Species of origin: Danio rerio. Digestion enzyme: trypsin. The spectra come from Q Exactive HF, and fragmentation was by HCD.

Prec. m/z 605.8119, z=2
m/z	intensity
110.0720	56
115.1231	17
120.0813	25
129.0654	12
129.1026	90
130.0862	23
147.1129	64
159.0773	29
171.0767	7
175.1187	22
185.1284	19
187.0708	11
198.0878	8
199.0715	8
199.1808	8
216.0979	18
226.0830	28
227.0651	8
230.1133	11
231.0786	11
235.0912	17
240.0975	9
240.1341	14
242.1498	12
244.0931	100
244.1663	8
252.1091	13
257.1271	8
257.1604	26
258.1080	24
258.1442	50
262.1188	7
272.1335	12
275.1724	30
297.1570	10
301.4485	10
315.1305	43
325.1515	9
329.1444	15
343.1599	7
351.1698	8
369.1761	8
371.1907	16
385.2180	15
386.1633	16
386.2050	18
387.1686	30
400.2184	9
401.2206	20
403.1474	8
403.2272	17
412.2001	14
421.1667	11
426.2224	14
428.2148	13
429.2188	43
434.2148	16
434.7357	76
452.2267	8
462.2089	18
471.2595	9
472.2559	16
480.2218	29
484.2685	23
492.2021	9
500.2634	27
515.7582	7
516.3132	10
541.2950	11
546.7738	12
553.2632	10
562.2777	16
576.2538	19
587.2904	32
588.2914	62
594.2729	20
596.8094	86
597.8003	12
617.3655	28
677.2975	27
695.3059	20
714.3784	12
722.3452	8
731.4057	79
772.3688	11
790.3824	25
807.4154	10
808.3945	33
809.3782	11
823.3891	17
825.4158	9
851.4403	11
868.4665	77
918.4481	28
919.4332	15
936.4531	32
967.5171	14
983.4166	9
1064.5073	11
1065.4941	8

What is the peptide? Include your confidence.
1. ENVHNTLQQK (very strong, 99%)

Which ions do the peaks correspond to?
y1 = 147.1129, y2 = 275.1724, y3 = 403.2272, y4 = 516.3132, y5 = 617.3655, y6 = 731.4057, y7 = 868.4665, y7++ = 434.7357, y8 = 967.5171, y8++ = 484.2685, y9++ = 541.2950, b2 = 244.0931, b3 = 343.1599, b4 = 480.2218, b5 = 594.2729, b6 = 695.3059, b7 = 808.3945, b8 = 936.4531, b9 = 1064.5073, y1-H2O = 129.1026, y1-NH3 = 130.0862, y2-H2O = 257.1604, y2-NH3 = 258.1442, y3-H2O = 385.2180, y3-NH3 = 386.2050, y6-NH3 = 714.3784, y7-NH3 = 851.4403, y7-NH3++ = 426.2224, b2-H2O = 226.0830, b2-NH3 = 227.0651, b3-H2O = 325.1515, b4-H2O = 462.2089, b5-H2O = 576.2538, b6-H2O = 677.2975, b7-H2O = 790.3824, b8-H2O = 918.4481, b8-NH3 = 919.4332, a2 = 216.0979, a4 = 452.2267, p-H2O++ = 596.8094, int LQ = 242.1498, int HN = 252.1091, int TLQQ = 471.2595, imm. H = 110.0720